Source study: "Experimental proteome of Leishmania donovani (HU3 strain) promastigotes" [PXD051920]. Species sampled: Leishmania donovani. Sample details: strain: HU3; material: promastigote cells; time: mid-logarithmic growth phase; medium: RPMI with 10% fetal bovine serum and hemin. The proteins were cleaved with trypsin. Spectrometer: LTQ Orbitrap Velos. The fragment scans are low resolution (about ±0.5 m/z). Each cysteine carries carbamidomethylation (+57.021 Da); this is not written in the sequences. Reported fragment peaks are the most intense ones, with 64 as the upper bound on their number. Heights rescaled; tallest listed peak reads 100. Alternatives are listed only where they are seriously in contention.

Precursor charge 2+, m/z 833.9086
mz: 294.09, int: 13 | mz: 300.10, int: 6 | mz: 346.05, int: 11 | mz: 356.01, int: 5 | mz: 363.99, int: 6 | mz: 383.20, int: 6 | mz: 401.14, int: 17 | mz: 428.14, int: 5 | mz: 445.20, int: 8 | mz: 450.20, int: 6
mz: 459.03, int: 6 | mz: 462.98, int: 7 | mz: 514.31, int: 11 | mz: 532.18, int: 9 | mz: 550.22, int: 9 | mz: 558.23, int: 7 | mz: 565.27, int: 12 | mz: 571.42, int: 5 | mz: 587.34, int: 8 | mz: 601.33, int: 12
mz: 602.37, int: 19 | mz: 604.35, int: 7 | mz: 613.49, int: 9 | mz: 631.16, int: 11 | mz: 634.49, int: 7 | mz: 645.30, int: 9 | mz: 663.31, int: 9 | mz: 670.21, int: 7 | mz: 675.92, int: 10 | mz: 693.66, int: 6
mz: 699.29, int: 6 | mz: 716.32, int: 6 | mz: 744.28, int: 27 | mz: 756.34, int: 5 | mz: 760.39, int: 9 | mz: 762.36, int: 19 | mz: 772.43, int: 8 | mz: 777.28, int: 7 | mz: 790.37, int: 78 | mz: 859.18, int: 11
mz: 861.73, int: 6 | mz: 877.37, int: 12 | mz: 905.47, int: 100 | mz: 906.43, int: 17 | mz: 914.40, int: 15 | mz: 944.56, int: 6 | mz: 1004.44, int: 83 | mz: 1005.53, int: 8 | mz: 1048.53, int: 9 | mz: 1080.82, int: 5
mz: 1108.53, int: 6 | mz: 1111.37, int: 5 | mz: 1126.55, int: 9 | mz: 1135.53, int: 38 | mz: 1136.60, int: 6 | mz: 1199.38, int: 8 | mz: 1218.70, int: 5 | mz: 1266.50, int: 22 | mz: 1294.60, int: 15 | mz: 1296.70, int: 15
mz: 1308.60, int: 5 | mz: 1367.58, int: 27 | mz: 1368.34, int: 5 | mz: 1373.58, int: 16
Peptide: IWTMMVDPQDGVFK, 99%
Modifications: none | Elemental formula: C76H115N17O21S2 | Precursor mass error: +7.9 ppm | Order taken from the database: P8-Q9, G11-V12, F13-K14
Ion assignments: {"294.09": "y2", "450.20": "y4", "565.27": "y5", "790.37": "y7", "905.47": "y8", "1004.44": "y9", "1135.53": "y10", "1266.50": "y11", "1367.58": "y12", "777.28": "y13++", "300.10": "b2", "401.14": "b3", "532.18": "b4", "663.31": "b5", "762.36": "b6", "877.37": "b7", "1373.58": "b12", "772.43": "y7-H2O", "383.20": "b3-H2O", "514.31": "b4-H2O", "645.30": "b5-H2O", "744.28": "b6-H2O", "906.43": "y8 isotope", "1005.53": "y9 isotope", "1136.60": "y10 isotope"}